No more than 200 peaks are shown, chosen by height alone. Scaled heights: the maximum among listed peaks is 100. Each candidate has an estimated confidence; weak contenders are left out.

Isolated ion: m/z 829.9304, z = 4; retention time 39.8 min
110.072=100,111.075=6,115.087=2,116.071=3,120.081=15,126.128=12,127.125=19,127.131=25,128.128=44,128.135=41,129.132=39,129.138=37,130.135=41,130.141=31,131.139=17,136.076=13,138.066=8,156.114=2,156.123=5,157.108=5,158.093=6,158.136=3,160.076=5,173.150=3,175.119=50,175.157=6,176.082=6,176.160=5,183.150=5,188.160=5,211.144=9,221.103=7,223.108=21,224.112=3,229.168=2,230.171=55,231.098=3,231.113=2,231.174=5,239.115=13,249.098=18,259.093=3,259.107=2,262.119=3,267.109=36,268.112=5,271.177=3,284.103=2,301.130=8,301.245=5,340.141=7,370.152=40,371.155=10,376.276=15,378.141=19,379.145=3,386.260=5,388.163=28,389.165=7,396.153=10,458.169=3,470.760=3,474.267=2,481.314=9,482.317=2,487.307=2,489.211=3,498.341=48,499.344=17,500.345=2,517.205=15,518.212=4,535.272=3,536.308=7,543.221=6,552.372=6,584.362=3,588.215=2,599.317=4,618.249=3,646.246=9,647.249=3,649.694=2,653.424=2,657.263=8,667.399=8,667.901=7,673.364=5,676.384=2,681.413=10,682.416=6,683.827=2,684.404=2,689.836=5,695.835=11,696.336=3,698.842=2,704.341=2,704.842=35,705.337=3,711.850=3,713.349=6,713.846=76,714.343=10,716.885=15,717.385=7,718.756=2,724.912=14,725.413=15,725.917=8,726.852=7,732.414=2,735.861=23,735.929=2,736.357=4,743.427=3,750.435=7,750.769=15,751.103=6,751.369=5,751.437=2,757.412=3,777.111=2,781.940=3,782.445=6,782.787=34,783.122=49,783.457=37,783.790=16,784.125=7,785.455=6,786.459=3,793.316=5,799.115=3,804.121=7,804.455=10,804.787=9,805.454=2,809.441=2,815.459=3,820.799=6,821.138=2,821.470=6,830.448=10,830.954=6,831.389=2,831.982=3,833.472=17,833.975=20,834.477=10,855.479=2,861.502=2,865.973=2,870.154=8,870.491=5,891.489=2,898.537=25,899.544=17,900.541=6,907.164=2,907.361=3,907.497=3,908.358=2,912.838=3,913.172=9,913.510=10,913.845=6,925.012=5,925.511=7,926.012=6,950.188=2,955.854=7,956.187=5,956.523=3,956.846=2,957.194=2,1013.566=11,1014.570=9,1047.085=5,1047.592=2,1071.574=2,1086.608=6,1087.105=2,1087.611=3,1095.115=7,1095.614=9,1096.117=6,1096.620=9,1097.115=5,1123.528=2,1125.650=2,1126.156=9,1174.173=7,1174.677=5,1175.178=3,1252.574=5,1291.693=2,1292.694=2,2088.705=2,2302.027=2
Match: SYHEEFNPPK[+229.1629]EPM[+15.9949]K[+229.1629]DDITGEPLIR
Assignment confidence: medium, 75%
Other contenders: something unlisted, very low, 25%
Peak identities:
ion	m/z
immonium H	110.072
immonium H M+1	111.075
immonium F	120.081
reporter ion	126.128
reporter ion	127.125
reporter ion	127.131
reporter ion	128.128
reporter ion	128.135
reporter ion	129.132
reporter ion	129.138
reporter ion	130.135
reporter ion	130.141
reporter ion	131.139
immonium Y	136.076
y1-H2O	157.108
y1-NH3	158.093
y1	175.119
a2	223.108
a2 M+1	224.112
tag ion	230.171
tag ion M+1	231.174
b4++	259.107
y2-NH3	271.177
b3-H2O	370.152
b3-H2O M+1	371.155
HEE-H2O internal	378.141
HEE-H2O internal M+1	379.145
b3	388.163
b3 M+1	389.165
HEE internal	396.153
y4-NH3	481.314
y4-NH3 M+1	482.317
a4	489.211
y4	498.341
y4 M+1	499.344
y4 M+2	500.345
b4	517.205
b4 M+1	518.212
HEEF internal	543.221
PPK[+229.1629] internal	552.372
PK[+229.1629]E internal	584.362
a5	618.249
b5	646.246
b5 M+1	647.249
PPK[+229.1629]E internal	681.413
PPK[+229.1629]E internal M+1	682.416
y6	684.404
PM[+15.9949]K[+229.1629]D internal	717.385
y11++	743.427
y7	785.455
y7 M+1	786.459
b6	793.316
y17+++	804.121
y17+++ M+1	804.455
y17+++ M+2	804.787
y8	898.537
y8 M+1	899.544
y8 M+2	900.541
b7	907.361
b7 M+1	908.358
y9	1013.566
y9 M+1	1014.570

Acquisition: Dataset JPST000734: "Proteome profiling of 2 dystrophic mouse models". The sample was prepared from Mus musculus. Experimental condition: strain: C57BL/6 background; material: tibialis anterior muscle; health: mixed: healthy and Duchenne muscular dystrophy models; time: 16 weeks of age; multiplexed genotypes: wild type, mdx, mdx52 (3 mice each); fraction: IEF fraction 57. Enzymatic digestion was performed using trypsin. Instrument = Q Exactive; fragmentation = HCD.